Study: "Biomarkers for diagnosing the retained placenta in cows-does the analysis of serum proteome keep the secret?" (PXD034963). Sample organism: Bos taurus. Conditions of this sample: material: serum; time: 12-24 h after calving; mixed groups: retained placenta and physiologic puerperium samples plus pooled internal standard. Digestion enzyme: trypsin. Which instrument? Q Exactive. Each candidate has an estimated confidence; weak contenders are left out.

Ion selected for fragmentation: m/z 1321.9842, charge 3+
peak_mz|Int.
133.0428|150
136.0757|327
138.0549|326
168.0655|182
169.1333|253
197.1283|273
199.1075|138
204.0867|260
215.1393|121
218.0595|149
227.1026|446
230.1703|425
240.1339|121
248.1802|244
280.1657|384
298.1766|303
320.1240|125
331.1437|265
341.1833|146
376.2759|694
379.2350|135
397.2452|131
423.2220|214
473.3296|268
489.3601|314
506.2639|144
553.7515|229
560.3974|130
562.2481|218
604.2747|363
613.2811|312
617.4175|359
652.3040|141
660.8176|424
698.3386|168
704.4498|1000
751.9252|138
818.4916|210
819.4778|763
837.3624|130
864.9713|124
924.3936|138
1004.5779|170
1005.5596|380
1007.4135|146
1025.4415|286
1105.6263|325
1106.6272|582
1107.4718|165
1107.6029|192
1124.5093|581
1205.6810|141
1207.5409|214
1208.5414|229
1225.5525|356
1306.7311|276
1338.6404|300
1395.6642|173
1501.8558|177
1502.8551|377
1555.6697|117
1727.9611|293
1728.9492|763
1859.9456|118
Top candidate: [+229.1629]-C[+57.0215]GDTSSSTVTLGC[+57.0215]LVSSYMPEPVTVTWN[+0.9840]SGALK[+229.1629]
Estimated confidence: 95%
PTMs: a TMT 6/10/11-plex tag on the N-terminus, carbamidomethylation on C1, carbamidomethylation on C13, deamidation on N28 and a TMT 6/10/11-plex tag on K33
Elemental formula: C165[13C]8H277N39[15N]2O58S3
Calculated monoisotopic mass: 3962.9357 Da
Mass error: -1.3 ppm
Intensity explained: 66%
From protein: Ig-like domain-containing protein (A0A3Q1LPG0)
Position in protein: 16-48
Organism: Bos taurus
Precursor neutral mass: 3962.931 Da
Assignments:
mz,ion
133.0428,C(cam) immonium
136.0757,Y immonium
169.1333,internal PV-CO
197.1283,internal PV
199.1075,internal PE-CO
215.1393,internal TL
218.0595,internal GC[+57.0215]
227.1026,internal PE
230.1703,cleaved tag
280.1657,internal PVT-H2O
298.1766,internal PVT
331.1437,internal LGC[+57.0215]
376.2759,y1
397.2452,internal PVTV
423.2220,internal PEPV
489.3601,y2
560.3974,y3
562.2481,b3
617.4175,y4
704.4498,y5
751.9252,y12 2+
819.4778,y6
837.3624,b6
864.9713,y14 2+
924.3936,b7
1005.5596,y7
1025.4415,b8
1124.5093,b9
1205.6810,y9
1207.5409,b10-H2O
1208.5414,b10-H2O 13C
1225.5525,b10
1306.7311,y10
1338.6404,b11
1395.6642,b12
1502.8551,y12
1728.9492,y14